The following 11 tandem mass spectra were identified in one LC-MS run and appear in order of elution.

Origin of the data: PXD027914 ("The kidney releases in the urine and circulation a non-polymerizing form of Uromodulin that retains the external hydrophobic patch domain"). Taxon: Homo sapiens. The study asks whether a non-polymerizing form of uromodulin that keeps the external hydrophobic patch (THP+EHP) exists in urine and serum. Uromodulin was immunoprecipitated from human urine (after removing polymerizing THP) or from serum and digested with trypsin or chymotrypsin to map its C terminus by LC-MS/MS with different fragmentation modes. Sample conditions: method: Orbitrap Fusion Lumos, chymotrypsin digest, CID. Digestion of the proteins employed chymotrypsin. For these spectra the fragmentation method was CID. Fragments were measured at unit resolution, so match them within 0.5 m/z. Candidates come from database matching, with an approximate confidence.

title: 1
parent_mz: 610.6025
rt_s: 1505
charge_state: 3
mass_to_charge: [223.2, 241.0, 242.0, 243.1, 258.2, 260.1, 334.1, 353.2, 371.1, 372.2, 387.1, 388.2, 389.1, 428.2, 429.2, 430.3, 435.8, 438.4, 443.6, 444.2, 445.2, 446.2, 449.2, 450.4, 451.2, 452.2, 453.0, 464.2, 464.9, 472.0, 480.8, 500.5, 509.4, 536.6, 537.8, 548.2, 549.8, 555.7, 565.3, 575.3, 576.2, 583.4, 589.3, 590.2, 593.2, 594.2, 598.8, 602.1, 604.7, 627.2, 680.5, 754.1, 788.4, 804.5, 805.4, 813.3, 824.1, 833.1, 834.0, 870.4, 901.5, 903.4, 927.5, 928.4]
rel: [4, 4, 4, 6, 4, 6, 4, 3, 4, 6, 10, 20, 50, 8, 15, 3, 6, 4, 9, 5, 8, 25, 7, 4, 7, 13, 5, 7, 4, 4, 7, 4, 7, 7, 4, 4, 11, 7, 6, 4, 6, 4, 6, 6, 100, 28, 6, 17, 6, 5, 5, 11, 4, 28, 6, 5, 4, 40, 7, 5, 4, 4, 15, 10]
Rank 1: GGREM(ox)QDLGGGERM(ox)TGF
Probability correct: 99%
Identified fragments: {"y_2": 223.2, "y_8++": 435.8, "b_8-H2O++ or b_8-NH3++": 443.6, "b_8++": 452.2, "y_9++": 464.2, "b_9++": 480.8, "b_10++": 509.4, "b_12-H2O++": 593.2, "b_12++": 602.1, "y_5": 627.2, "b_13++": 680.5, "b_14++": 754.1, "b_15++": 804.5, "y_7": 813.3, "b_16++": 833.1, "y_8": 870.4, "b_8": 903.4, "y_9": 927.5, "y_9 13C": 928.4}

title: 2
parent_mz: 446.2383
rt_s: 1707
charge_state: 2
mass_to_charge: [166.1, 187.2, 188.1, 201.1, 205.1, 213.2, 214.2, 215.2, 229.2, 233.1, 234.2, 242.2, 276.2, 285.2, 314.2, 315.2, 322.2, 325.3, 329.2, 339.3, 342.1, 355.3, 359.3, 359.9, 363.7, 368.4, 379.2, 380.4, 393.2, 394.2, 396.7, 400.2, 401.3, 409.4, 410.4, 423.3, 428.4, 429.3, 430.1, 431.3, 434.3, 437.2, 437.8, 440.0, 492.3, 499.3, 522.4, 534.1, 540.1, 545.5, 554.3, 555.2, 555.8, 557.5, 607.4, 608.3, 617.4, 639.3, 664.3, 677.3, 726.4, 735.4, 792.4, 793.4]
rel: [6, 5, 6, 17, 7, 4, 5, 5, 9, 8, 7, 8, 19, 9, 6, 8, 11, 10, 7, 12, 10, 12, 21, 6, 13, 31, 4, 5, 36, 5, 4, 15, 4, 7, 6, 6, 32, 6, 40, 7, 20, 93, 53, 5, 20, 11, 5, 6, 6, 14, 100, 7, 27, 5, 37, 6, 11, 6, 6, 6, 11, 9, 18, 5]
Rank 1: VGQDVARF
Probability correct: 99%
Identified fragments: {"y_1": 166.1, "b_3": 285.2, "y_2": 322.2, "b_7++": 363.7, "y_6++": 368.4, "y_3": 393.2, "y_3 13C": 394.2, "b_4": 400.2, "b_4 13C": 401.3, "precursor-H2O++": 437.2, "y_4": 492.3, "b_5": 499.3, "y_5": 607.4, "y_5 13C": 608.3, "b_7": 726.4, "y_6": 735.4, "y_7": 792.4, "y_7 13C": 793.4}

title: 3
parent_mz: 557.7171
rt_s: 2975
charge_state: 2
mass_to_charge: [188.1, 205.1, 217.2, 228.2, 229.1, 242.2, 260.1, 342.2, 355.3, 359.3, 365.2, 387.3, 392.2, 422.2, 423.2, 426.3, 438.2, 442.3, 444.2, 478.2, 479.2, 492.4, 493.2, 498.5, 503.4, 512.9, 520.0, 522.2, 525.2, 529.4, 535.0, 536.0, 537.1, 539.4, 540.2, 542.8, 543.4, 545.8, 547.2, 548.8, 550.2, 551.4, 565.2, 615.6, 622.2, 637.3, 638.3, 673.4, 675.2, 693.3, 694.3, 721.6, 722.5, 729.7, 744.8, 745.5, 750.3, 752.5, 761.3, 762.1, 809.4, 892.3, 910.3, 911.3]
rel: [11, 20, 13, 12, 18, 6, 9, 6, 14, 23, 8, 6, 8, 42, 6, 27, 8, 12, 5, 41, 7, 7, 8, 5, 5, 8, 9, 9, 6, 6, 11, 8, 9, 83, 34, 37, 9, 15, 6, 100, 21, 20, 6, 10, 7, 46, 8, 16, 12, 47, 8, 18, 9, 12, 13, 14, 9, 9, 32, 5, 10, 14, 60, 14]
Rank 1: FASGDSGAGC(cam)W
Probability correct: 99%
Identified fragments: {"y_1": 205.1, "y_2": 365.2, "y_3": 422.2, "y_3 13C": 423.2, "b_5": 478.2, "b_5 13C": 479.2, "y_4": 493.2, "b_6-H2O": 547.2, "precursor-H2O++": 548.8, "y_5": 550.2, "b_6": 565.2, "b_7": 622.2, "y_6": 637.3, "y_6 13C": 638.3, "b_8-H2O": 675.2, "b_8": 693.3, "b_8 13C": 694.3, "b_9": 750.3, "y_8": 809.4, "b_10-H2O": 892.3, "b_10": 910.3, "b_10 13C": 911.3}

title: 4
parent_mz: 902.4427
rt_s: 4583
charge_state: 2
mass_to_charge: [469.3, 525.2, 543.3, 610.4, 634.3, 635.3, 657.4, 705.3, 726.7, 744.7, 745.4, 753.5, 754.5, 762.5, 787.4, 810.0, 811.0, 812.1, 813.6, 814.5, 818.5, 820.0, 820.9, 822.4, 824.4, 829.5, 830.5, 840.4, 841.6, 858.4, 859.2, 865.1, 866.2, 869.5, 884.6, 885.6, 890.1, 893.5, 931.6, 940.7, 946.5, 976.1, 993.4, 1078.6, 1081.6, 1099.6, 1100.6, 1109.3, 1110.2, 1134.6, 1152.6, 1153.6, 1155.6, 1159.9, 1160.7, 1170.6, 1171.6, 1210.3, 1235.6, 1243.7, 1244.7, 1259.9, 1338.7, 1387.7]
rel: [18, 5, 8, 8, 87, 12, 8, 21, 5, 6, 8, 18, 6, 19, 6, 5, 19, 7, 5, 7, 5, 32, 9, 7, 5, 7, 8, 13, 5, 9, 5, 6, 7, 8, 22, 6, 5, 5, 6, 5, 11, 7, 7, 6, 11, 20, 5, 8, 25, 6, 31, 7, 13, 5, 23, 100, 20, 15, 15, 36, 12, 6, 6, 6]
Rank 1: ETGEGSPSLKIAPANADF
Probability correct: 99%
Identified fragments: {"b_6-H2O": 543.3, "y_6": 634.3, "y_6 13C": 635.3, "y_7": 705.3, "b_8": 745.4, "b_16++": 762.5, "y_16++": 787.4, "y_8": 818.5, "b_17++": 820.0, "a_9": 830.5, "b_9-H2O": 840.4, "b_9": 858.4, "b_9 13C": 859.2, "precursor-H2O++": 893.5, "y_9": 946.5, "b_11-H2O": 1081.6, "b_11": 1099.6, "b_11 13C": 1100.6, "b_12-H2O": 1152.6, "b_12": 1170.6, "b_12 13C": 1171.6, "y_12": 1243.7, "y_12 13C": 1244.7, "b_14": 1338.7, "y_14": 1387.7}

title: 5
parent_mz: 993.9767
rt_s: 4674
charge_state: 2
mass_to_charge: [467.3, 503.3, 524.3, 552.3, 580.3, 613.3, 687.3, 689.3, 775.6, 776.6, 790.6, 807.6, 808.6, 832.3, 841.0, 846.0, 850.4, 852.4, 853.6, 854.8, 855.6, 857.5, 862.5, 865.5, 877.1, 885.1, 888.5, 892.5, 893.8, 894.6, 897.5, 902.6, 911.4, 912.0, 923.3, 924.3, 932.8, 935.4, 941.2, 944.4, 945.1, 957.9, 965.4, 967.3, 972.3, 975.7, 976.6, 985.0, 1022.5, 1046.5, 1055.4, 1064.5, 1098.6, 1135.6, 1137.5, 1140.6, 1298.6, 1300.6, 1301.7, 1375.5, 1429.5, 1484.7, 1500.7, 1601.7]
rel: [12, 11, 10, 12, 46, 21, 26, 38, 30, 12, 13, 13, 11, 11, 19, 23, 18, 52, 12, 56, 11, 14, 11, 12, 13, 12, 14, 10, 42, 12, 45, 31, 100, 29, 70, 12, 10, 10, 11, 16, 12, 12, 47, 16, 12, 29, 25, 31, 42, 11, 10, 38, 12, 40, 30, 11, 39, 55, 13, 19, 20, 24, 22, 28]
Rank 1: VTGKTAEYDVAYGESHLF
Probability correct: 99%
Identified fragments: {"y_4": 503.3, "b_7": 687.3, "y_6": 689.3, "b_8": 850.4, "y_7": 852.4, "b_16++": 854.8, "y_15++": 865.5, "y_16++": 893.8, "b_17++": 911.4, "y_8": 923.3, "y_8 13C": 924.3, "y_17++": 944.4, "b_9": 965.4, "precursor-H2O++": 985.0, "y_9": 1022.5, "b_10-H2O": 1046.5, "b_10": 1064.5, "b_11": 1135.6, "y_10": 1137.5, "b_12": 1298.6, "y_11": 1300.6, "y_11 13C": 1301.7, "y_12": 1429.5, "b_14": 1484.7, "y_13": 1500.7, "y_14": 1601.7}

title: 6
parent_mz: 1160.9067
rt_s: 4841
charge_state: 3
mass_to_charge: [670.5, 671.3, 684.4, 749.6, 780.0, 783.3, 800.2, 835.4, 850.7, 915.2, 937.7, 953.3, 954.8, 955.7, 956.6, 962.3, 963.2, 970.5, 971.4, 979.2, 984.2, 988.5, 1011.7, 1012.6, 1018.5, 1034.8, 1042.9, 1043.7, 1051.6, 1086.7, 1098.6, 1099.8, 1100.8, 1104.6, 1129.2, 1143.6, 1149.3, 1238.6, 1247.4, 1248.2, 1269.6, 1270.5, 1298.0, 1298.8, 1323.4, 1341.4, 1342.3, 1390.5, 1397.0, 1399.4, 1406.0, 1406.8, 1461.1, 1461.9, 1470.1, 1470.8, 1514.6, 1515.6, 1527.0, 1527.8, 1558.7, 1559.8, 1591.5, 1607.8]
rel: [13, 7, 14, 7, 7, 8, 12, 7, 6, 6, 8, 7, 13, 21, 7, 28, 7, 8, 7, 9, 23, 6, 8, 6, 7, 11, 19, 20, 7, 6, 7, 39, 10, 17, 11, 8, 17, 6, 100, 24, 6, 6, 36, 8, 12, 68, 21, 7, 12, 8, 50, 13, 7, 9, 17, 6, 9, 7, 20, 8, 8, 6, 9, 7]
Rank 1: AVEENQESTPVVIQQETTGTPRSDTVPSPRDL
Probability correct: 99%
Identified fragments: {"y_12++": 670.5, "y_6": 684.4, "y_14++": 749.6, "y_7 or b_7-NH3": 783.3, "y_15++ or b_7": 800.2, "y_16++": 850.7, "y_17++": 915.2, "y_26+++": 937.7, "y_18++": 979.2, "b_9": 988.5, "y_19++": 1042.9, "y_10": 1086.7, "y_20++": 1099.8, "y_30+++": 1104.6, "y_21++": 1149.3, "y_23++": 1247.4, "y_24++": 1298.0, "y_25++": 1341.4, "y_26-H2O++ or b_13": 1397.0, "b_26++": 1399.4, "y_26++": 1406.0, "y_27++": 1470.1, "y_28++": 1527.0, "y_29++": 1591.5}

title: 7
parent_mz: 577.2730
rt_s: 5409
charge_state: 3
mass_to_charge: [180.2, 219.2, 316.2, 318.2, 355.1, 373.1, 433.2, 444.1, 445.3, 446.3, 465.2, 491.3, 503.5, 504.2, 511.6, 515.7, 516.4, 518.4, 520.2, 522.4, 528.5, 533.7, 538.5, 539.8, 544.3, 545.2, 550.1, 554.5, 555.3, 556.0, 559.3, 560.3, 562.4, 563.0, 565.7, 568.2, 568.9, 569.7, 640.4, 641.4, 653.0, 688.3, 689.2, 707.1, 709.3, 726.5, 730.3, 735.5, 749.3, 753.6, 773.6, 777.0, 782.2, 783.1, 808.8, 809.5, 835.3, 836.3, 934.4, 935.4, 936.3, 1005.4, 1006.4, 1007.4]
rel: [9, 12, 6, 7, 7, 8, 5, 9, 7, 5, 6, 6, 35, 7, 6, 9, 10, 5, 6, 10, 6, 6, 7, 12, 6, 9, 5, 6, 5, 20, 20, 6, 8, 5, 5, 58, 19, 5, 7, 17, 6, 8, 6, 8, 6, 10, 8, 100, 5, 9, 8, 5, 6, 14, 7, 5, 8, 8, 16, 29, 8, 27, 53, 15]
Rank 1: LM(ox)GMGNEIDLHTVHF
Probability correct: 98%
Identified fragments: {"b_3": 318.2, "y_8++": 491.3, "y_4": 503.5, "b_14+++": 522.4, "y_14+++": 539.8, "y_9++": 556.0, "y_5": 640.4, "y_11++": 641.4, "y_12++": 707.1, "y_13-H2O++": 726.5, "y_13++": 735.5, "b_7": 749.3, "y_6": 753.6, "b_14++": 783.1, "y_14++": 808.8}

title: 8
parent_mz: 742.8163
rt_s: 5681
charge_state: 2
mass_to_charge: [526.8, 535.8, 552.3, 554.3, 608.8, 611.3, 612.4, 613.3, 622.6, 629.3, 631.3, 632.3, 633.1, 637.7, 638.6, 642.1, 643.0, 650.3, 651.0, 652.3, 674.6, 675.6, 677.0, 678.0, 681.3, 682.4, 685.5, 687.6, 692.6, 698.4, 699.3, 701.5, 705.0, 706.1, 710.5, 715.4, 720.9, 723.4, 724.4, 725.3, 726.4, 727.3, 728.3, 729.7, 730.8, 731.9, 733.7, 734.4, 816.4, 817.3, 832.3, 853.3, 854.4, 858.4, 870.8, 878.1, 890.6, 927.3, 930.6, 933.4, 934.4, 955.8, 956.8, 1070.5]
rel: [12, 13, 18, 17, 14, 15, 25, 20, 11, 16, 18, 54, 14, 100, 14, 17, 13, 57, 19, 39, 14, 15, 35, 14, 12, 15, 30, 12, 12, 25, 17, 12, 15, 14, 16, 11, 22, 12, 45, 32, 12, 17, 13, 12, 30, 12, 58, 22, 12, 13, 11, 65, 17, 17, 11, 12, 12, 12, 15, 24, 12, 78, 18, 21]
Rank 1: DWIHWDPEHSY
Probability correct: 99%
Identified fragments: {"b_4": 552.3, "y_5": 632.3, "y_5 13C": 633.1, "b_10++": 652.3, "y_10++": 685.5, "precursor-H2O++": 733.7, "b_6": 853.3, "b_6 13C": 854.4, "y_7": 933.4, "y_7 13C": 934.4, "y_8": 1070.5}

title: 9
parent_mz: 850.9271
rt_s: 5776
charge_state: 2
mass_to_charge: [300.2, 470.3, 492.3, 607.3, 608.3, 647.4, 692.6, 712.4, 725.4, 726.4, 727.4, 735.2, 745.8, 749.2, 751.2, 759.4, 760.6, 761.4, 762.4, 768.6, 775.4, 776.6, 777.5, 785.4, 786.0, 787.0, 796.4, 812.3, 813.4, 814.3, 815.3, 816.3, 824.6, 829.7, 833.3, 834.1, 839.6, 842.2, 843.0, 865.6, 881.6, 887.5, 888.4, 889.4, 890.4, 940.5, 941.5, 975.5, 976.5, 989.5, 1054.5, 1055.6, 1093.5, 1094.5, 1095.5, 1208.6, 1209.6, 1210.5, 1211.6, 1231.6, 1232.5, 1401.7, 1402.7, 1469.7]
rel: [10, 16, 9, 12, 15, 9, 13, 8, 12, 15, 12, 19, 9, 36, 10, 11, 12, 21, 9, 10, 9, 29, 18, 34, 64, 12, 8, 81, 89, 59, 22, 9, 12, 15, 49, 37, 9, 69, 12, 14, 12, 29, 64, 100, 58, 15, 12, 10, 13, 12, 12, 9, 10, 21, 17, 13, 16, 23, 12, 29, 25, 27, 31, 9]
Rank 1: SLVGIGGQDLNDGNQTL
Probability correct: 90%
Identified fragments: {"b_3": 300.2, "b_5": 470.3, "y_6": 647.4, "b_8": 712.4, "y_7": 761.4, "y_7 13C": 762.4, "precursor-H2O++": 842.2, "b_10": 940.5, "y_9": 989.5, "b_11": 1054.5, "b_11 13C": 1055.6, "b_13-H2O": 1208.6, "b_13-NH3": 1209.6, "y_12": 1231.6, "y_12 13C": 1232.5, "y_14": 1401.7}

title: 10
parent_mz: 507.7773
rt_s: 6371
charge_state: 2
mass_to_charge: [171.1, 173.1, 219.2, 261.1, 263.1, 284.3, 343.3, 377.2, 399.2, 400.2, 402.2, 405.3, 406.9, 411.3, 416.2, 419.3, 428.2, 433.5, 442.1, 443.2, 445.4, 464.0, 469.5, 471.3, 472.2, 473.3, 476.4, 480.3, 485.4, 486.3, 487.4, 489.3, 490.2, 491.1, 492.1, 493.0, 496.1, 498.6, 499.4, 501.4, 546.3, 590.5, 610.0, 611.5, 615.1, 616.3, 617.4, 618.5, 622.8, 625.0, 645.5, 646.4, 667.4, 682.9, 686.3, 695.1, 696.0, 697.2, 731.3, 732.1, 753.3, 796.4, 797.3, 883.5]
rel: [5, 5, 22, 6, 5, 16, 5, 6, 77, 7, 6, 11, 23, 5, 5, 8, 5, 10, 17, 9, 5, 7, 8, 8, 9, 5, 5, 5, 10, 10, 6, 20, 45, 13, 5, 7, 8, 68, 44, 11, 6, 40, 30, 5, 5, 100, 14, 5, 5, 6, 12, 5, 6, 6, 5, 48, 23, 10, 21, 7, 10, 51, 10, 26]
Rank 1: GLLDPNSVSL
Probability correct: 99%
Identified fragments: {"b_2": 171.1, "y_2": 219.2, "b_3": 284.3, "b_4": 399.2, "b_4 13C": 400.2, "y_4": 405.3, "b_5": 496.1, "precursor-H2O++": 498.6, "y_6": 616.3, "y_6 13C": 617.4, "y_7": 731.3, "y_7 13C": 732.1, "b_8": 796.4, "b_8 13C": 797.3, "b_9": 883.5}

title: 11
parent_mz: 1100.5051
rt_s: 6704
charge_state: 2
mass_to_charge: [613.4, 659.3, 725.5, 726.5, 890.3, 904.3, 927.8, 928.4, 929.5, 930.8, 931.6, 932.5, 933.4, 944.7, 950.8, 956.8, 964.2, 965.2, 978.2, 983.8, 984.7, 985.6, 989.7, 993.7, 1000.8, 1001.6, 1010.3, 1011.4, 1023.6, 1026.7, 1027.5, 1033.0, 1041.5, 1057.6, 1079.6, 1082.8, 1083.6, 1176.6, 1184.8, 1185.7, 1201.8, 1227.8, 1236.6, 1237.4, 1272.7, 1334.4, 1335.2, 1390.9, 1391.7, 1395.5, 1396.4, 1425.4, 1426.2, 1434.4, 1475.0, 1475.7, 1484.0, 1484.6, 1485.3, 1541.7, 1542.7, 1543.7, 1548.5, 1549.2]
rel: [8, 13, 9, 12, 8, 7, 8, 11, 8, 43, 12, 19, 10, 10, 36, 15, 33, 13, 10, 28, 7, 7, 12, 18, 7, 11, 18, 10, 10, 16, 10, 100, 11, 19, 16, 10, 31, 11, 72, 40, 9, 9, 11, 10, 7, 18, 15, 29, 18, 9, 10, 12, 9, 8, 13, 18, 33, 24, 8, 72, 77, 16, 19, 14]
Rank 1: DVSSAAQPGC(cam)SVLDEAFQRY
Probability correct: 90%
Identified fragments: {"y_4": 613.4, "b_7": 659.3, "y_7": 928.4, "y_7 13C": 929.5, "y_18++": 993.7, "y_8-H2O": 1023.6, "y_8": 1041.5, "y_10": 1227.8, "b_13": 1272.7, "y_13": 1541.7, "y_13 13C": 1542.7}